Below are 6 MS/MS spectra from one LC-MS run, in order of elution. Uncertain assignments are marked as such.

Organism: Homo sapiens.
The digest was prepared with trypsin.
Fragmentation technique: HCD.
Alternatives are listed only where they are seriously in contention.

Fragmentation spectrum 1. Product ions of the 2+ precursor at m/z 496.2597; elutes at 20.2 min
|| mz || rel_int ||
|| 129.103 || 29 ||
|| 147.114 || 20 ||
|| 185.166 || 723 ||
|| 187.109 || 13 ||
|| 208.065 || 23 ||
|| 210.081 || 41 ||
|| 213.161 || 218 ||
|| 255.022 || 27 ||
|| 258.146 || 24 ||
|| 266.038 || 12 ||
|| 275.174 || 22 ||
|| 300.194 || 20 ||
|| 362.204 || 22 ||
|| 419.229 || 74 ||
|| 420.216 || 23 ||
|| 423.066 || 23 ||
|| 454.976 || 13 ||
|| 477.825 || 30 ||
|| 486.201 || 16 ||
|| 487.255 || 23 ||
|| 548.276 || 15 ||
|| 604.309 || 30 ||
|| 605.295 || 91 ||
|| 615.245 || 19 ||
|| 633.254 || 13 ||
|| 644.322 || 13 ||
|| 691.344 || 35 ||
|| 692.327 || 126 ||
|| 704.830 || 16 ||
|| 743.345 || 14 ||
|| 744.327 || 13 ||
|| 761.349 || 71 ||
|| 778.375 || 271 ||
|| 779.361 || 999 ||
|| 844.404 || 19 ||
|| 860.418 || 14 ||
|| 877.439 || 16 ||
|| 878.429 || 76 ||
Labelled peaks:
- y1 +K, 147.114
- y2 +Q, 275.174
- y3 +S, 362.204
- y4 +G, 419.229
- y5 +Q(deam), 548.276
- y6 +G, 605.295
- y7 +S, 692.327
- y8 +S, 779.361
- y9 +V, 878.429
- b2 +LV, 213.161
- b3 +S, 300.194
- y1-18, 129.103
- y2-17, 258.146
- y8-18, 761.349
- y9-18, 860.418
- a2, 185.166
- p-18(2+), 487.255
- internal VS, 187.109
Potential peptides: {"LVSSGQ(deam)GSQK": "confident"}
Elemental formula: C40H70N12O17; Order not fixed by the main ion series: none

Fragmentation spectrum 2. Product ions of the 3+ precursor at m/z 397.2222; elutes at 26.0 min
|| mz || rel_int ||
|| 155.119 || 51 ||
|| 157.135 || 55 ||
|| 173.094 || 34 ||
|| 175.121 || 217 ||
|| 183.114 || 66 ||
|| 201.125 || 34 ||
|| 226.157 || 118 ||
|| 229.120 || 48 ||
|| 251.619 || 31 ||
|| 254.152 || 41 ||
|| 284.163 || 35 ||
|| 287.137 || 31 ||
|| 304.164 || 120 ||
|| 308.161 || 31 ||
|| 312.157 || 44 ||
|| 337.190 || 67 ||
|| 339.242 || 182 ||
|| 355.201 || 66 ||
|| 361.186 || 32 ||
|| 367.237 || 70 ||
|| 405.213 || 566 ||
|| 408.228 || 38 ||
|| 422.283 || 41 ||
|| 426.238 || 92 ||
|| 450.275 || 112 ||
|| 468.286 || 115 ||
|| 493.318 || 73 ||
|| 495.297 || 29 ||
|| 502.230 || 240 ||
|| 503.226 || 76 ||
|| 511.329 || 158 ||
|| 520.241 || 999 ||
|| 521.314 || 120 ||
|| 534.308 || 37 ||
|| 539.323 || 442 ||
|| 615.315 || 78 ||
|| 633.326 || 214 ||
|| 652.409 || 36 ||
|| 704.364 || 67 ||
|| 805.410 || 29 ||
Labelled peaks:
- y1 +R, 175.121
- y2 +E, 304.164
- y3 +T, 405.213
- y4 +D, 520.241
- y5 +L, 633.326
- y6 +A, 704.364
- y7 +T, 805.410
- y2-17, 287.137
- y4-18, 502.230
- y4-18(2+), 251.619
- y5-18, 615.315
- y5-18(2+), 308.161
- b4-18, 367.237
- b5-18, 468.286
- b6-18, 539.323
- b7-18, 652.409
- a2, 157.135
- internal AT, 173.094
- internal TV-18, 183.114
- internal TV, 201.125
- internal LD, 229.120
Potential peptides: {"LATVTALDTER": "confident"}
Elemental formula: C50H88N14O19; Order not fixed by the main ion series: L1-V4

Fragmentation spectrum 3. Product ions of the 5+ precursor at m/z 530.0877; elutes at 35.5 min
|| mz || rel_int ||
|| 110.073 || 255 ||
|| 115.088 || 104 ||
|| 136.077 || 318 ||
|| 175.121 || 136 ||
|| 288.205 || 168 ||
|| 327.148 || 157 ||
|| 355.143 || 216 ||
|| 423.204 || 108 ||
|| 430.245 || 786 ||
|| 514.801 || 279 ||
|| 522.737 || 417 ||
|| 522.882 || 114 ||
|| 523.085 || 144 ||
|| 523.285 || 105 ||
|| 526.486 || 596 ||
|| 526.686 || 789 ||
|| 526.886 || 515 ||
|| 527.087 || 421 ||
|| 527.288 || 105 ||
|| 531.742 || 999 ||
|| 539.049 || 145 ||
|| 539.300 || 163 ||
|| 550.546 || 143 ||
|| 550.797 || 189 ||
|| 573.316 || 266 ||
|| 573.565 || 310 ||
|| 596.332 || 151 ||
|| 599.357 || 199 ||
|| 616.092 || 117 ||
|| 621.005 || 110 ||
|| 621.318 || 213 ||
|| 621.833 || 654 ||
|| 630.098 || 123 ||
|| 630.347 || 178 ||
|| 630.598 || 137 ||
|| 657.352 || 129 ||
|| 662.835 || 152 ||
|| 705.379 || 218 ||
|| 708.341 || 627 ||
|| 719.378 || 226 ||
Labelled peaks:
- y1 +R, 175.121
- y4 +PSA, 430.245
- y9(2+), 514.801
- y10(2+) +Y, 596.332
- b12-18(2+), 662.835
- b13-18(2+), 719.378
- p-18(5+), 526.486
- p-17(5+), 526.686
- immonium H, 110.073
- immonium Y, 136.077
- p-17(5+) 13C, 526.886
- p-17(5+) 13C2, 527.087
- p-17(5+) 13C3, 527.288
Potential peptides: {"EGGIHTQRRYGSIYTLRLDPSAR": "possible"}

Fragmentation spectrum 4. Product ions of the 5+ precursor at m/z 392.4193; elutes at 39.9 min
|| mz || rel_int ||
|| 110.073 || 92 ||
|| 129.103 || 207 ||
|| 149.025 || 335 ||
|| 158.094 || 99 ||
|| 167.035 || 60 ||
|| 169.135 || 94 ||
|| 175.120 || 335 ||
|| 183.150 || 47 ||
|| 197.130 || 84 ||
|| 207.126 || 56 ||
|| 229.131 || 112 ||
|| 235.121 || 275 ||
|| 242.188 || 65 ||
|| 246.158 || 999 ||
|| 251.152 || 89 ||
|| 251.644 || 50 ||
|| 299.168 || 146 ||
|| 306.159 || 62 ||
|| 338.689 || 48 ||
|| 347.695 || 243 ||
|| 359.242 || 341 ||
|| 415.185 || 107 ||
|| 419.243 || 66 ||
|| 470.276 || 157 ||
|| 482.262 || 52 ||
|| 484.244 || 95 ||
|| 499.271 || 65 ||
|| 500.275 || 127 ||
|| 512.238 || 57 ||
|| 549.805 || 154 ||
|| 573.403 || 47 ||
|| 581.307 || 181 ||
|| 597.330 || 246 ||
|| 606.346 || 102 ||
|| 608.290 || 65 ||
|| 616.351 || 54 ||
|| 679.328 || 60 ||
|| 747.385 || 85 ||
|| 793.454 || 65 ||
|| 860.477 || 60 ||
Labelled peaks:
- y1 +R, 175.120
- y2 +A, 246.158
- y3 +L, 359.242
- y5 +EQ, 616.351
- y6 +M, 747.385
- y7 +L, 860.477
- y8(2+) +H, 499.271
- b2 +IK, 242.188
- b4 +EE, 500.275
- b5 +P, 597.330
- b5(2+), 299.168
- b6(2+) +P, 347.695
- b7 +V, 793.454
- b10(2+) +APH, 549.805
- b11(2+) +L, 606.346
- y1-17, 158.094
- y2-17, 229.131
- y4-17, 470.276
- b4-18, 482.262
- b6-18(2+), 338.689
- internal PV-28, 169.135
- internal PV, 197.130
- internal PH-28, 207.126
- internal PH, 235.121
- internal HL, 251.152
- internal APH, 306.159
- internal APHL, 419.243
- internal KEEP, 484.244
- internal PHLME, 608.290
- immonium H, 110.073
Potential peptides: {"IKEEPPVAPHLMEQLAR": "confident"}
Elemental formula: C87H144N24O25S; Order not fixed by the main ion series: I1-K2, A8-P9, E13-Q14

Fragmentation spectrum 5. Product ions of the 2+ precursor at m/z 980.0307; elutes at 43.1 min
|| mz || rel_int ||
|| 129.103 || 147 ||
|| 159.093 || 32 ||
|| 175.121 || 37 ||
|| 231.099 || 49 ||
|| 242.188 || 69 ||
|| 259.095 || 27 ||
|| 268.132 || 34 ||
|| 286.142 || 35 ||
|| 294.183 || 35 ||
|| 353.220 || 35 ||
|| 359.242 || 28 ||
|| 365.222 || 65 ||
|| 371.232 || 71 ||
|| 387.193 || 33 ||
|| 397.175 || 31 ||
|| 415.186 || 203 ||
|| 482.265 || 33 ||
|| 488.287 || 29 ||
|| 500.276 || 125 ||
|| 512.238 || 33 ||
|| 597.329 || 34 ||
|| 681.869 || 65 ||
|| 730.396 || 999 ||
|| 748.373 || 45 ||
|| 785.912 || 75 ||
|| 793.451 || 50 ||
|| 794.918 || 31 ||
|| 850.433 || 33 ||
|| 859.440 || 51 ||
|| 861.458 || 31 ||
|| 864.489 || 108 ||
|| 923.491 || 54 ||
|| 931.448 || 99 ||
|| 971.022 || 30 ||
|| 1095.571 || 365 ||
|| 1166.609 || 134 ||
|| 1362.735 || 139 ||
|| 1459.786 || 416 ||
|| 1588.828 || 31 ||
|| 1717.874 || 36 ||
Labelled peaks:
- y1 +R, 175.121
- y3 +LA, 359.242
- y4 +Q(deam), 488.287
- y6 +ME, 748.373
- y7 +L, 861.458
- y9 +PH, 1095.571
- y10 +A, 1166.609
- y12 +PV, 1362.735
- y12(2+), 681.869
- y13 +P, 1459.786
- y13(2+), 730.396
- y14 +E, 1588.828
- y14(2+), 794.918
- y15 +E, 1717.874
- y15(2+), 859.440
- y16(2+) +K, 923.491
- b2 +IK, 242.188
- b3 +E, 371.232
- b4 +E, 500.276
- b5 +P, 597.329
- b7 +PV, 793.451
- b8 +A, 864.489
- y14-18(2+), 785.912
- y15-18(2+), 850.433
- b3-18, 353.220
- b4-18, 482.265
- p-18(2+), 971.022
- internal EE-28, 231.099
- internal EE, 259.095
- internal PPV, 294.183
- internal PPVA, 365.222
- internal KEE, 387.193
Potential peptides: {"IKEEPPVAPHLMEQ(deam)LAR": "confident"}
Elemental formula: C87H143N23O26S; Order not fixed by the main ion series: P6-V7, P9-H10, M12-E13, L15-A16

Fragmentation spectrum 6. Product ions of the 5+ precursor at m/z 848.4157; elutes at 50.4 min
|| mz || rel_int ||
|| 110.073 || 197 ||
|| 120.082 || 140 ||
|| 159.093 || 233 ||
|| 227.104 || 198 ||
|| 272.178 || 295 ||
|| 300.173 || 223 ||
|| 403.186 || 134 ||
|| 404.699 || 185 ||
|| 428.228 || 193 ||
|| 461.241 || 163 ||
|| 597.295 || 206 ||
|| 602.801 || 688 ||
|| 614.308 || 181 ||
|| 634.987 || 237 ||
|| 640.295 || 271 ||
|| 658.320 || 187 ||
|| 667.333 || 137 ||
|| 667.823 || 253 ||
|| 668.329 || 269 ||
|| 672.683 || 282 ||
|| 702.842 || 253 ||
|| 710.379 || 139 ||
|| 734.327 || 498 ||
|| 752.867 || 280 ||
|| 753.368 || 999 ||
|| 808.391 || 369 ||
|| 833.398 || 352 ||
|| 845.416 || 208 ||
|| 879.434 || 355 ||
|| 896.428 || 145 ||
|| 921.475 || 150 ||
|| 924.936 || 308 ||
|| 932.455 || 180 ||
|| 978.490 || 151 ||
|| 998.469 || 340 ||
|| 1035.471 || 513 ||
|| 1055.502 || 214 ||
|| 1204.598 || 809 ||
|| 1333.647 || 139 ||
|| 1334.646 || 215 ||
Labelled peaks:
- y4, 428.228
- y5 +W, 614.308
- y7 +GH, 808.391
- y7(2+), 404.699
- y8 +A, 879.434
- y9 +V, 978.490
- y11 +PE, 1204.598
- y11(2+), 602.801
- y12 +E, 1333.647
- y13(2+) +A, 702.842
- y16(2+) +C(cam)NL, 896.428
- y17(2+) +G, 924.936
- b12(2+), 597.295
- y12-18(2+), 658.320
- internal EP, 227.104
- immonium H, 110.073
- immonium F, 120.082
- immonium W, 159.093
- y12 13C, 1334.646
Potential peptides: {"SGHC(cam)AALLQTPGPHPGHQLLLFGGC(cam)NLAEPEVAGHWSHGK": "probable"}
Elemental formula: C187H281N57O53S2; Order not fixed by the main ion series: S1-G12, P13-G23, C25-L27, P30-E31, G34-H35, S37-K40